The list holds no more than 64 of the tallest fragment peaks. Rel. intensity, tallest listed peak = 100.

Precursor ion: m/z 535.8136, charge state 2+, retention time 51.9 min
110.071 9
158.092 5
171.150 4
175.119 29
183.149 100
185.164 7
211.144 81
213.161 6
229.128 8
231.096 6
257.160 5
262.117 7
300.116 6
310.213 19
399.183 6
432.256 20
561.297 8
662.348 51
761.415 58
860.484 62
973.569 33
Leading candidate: PLVVTESVAR (very high)
PTMs: none
Chemical formula: C47H83N13O15
Monoisotopic mass: 1069.6132 Da
Precursor error: -0.5 ppm
Explained intensity: 93%
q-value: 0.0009
Residues whose order the peaks leave open: S7-A9
Peak annotations:
* 158.092 = y1-NH3
* 175.119 = y1
* 183.149 = a2
* 185.164 = internal LV-CO
* 211.144 = b2
* 213.161 = internal LV
* 229.128 = y2-NH3
* 231.096 = internal TE
* 310.213 = b3
* 432.256 = y4
* 561.297 = y5
* 662.348 = y6
* 761.415 = y7
* 860.484 = y8
* 973.569 = y9

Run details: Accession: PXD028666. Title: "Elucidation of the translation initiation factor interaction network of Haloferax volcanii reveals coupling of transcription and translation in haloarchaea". Organism(s): Haloferax volcanii. The sample: material: cytoplasmic extract, nickel affinity eluate; extract: His6-tag co-affinity isolation, tryptic digest. Peptides were generated by digestion with trypsin. Instrument: LTQ Orbitrap Velos, HCD.